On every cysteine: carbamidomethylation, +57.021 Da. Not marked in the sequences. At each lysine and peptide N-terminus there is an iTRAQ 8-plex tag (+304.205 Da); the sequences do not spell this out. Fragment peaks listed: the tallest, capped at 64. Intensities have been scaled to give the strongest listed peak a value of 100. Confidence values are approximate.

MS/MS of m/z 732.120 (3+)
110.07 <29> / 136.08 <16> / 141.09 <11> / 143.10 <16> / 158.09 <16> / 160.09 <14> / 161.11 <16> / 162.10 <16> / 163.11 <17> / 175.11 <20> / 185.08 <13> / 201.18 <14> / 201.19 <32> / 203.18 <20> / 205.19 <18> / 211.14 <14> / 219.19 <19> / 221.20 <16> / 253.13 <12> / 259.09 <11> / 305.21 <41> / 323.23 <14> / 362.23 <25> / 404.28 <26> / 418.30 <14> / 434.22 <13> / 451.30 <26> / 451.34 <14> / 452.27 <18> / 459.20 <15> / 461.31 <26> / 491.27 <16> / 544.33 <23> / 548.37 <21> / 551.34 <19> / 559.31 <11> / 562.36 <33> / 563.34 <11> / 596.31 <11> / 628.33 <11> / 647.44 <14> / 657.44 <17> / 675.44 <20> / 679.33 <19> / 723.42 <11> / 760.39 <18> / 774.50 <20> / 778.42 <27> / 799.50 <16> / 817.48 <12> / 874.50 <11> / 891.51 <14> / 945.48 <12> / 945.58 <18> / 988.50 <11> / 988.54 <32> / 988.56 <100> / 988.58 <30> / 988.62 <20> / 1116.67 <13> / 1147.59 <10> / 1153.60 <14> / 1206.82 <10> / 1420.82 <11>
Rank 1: GVTIVKPIVYGNVAR (very high, 99%)
Cleavages seen: 8 of 14
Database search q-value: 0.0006
From protein: YEATS domain-containing protein (YEATS4, A0ABI7WXU2)
Protein's organism: Felis catus
Precursor neutral mass: 2193.338 Da
Stretches of unproven order: V9-R15
Explained peaks:
mz,ion
988.56,y9
305.21,intact tag
562.36,b3
778.42,y7
461.31,b2
362.23,b1
544.33,b3-H2O
675.44,b4
774.50,b5
657.44,b4-H2O
136.08,Imm-Y
647.44,a4
891.51,y8
874.50,y8-NH3
1206.82,b6

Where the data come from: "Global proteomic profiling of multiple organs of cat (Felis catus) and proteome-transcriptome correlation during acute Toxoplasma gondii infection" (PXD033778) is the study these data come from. The biological material was derived from Felis catus. Sample conditions: time: 7 days post-infection. Protease for the digest: trypsin. Acquisition instrument: TripleTOF 5600.